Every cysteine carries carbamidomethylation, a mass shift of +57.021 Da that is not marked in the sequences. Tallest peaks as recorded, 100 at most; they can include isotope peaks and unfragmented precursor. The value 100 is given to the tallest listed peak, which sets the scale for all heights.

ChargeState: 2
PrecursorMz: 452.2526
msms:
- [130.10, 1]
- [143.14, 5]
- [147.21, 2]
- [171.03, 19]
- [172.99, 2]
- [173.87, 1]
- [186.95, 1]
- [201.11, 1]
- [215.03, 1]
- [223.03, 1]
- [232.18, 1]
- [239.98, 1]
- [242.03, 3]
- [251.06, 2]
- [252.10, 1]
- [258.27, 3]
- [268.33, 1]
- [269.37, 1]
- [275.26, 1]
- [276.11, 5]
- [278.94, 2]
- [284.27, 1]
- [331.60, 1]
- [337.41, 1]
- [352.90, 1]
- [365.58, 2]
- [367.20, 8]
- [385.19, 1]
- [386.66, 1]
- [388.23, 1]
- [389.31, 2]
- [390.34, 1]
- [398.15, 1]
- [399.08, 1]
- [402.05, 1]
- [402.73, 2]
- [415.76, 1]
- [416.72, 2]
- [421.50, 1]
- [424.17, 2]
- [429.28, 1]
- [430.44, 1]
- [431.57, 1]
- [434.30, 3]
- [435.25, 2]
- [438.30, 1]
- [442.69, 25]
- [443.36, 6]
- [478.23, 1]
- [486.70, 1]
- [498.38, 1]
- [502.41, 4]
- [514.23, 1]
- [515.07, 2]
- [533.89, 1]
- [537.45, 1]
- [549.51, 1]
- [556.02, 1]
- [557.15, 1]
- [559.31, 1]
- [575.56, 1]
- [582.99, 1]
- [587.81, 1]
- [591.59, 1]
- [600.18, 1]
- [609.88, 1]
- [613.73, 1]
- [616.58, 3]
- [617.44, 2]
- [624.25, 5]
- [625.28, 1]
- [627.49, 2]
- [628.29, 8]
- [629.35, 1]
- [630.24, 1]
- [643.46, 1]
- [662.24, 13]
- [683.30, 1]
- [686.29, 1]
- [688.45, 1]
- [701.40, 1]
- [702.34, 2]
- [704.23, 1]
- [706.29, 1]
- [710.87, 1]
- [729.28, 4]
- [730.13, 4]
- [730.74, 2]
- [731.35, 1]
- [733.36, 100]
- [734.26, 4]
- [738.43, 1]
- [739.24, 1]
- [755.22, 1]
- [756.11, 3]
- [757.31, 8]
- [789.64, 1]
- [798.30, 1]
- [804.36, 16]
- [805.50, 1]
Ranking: {"VAACLLEK": "almost certain"}
Modified residues: only the fixed ones
Mass error: +1.2 ppm
Share of listed intensity explained: 62%
Bonds covered: 7 of 7
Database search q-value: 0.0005
Neutral mass: 902.491 Da
Residues the ladder does not order: none
Identified fragments:
* 276.11 = y2 +EK
* 389.31 = y3 +L
* 502.41 = y4 +L
* 662.24 = y5 +C
* 733.36 = y6 +A
* 367.20 = y6 2+
* 804.36 = y7 +A
* 402.73 = y7 2+
* 171.03 = b2 +VA
* 242.03 = b3 +A
* 515.07 = b5 +CL
* 628.29 = b6 +L
* 757.31 = b7 +E
* 143.14 = a2
* 443.36 = precursor-H2O 2+
* 390.34 = y3 M+1
* 629.35 = b6 M+1
* 734.26 = y6 M+1
* 805.50 = y7 M+1

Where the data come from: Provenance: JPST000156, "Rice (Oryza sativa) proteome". The sample under study is from Oryza sativa. Sample details: material: undifferentiated cultured cells; extract: tryptic digest; fraction: SCX fraction 2. The digestion used trypsin. What were the spectra measured on? LTQ Orbitrap. Fragments were measured at unit resolution, so match them within 0.5 m/z.